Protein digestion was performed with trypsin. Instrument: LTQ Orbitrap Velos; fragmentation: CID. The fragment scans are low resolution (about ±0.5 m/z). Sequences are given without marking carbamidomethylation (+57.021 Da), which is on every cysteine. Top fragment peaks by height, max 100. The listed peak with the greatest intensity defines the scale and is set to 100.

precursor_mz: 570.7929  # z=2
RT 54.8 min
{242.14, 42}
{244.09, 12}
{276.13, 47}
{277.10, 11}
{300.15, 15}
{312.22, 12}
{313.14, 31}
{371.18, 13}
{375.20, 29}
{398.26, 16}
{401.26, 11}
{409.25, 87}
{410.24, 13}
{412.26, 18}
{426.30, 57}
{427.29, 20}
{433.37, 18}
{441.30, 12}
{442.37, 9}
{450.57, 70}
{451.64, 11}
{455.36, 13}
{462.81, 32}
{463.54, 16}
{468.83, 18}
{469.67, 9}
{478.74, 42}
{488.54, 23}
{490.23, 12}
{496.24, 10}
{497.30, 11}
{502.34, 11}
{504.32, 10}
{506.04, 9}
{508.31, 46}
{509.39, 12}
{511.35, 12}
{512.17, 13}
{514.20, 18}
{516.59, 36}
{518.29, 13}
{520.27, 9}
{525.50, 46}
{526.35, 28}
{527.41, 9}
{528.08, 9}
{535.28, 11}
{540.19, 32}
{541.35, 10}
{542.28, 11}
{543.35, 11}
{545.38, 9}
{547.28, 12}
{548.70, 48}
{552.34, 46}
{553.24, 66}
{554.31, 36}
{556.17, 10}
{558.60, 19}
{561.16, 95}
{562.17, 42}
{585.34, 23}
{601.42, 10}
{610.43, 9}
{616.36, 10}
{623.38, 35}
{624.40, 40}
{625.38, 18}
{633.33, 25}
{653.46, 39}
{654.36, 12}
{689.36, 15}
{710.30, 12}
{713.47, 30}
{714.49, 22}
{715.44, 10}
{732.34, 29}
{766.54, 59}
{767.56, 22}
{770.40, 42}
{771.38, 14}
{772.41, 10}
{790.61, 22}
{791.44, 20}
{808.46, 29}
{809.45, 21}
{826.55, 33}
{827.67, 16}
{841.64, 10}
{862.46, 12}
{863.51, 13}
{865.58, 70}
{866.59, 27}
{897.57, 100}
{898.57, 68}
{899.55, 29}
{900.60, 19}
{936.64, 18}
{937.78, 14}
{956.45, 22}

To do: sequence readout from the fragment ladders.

The 2+ precursor at m/z 570.7929 corresponds to a neutral mass of 1139.571 Da.

y ladder from the C-terminus, baseline water + proton = 19.018:
y2 312.22: +293.20 = a gap (could be H + R, in either order)
y3 409.25: +97.03 = P
y4 508.31: +99.06 = V
y5 623.38: +115.07 = D
y6 770.40: +147.02 = F
y7 841.64: +71.24 = A
y8 956.45: +114.81 = D
Whole peptide (MH+) minus the last y ion: 184.13 = a gap (could be A + L/I, or P + S, in either order)

From the N-terminus, the b series, with one proton (1.007) as its origin:
b? 300.15: +299.14 = a gap (could be L/I + W, in either order)
b? 371.18: +71.03 = A
b? 518.29: +147.11 = F
b? 633.33: +115.04 = D
b? 732.34: +99.01 = V
Remainder from the last b ion to MH+ minus water: 390.23 = an unresolved gap

Combined: <184.13>DAFDVP<293.20>. These steps give only the mass of each gap.

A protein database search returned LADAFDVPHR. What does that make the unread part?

184.13 = LA (calculated 184.121)
293.20 = HR (calculated 293.160)
The whole peptide comes to 1139.572 Da, against 1139.571 measured.

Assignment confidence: near certain, 99%
Peak assignments:
409.25  y3
508.31  y4
478.74  y8++
770.40  y6
623.38  y5
732.34  b7
633.33  b6
956.45  y8
300.15  b3
771.38  y6 isotope
518.29  b5
410.24  y3 isotope
371.18  b4
509.39  y4 isotope
312.22  y2
841.64  y7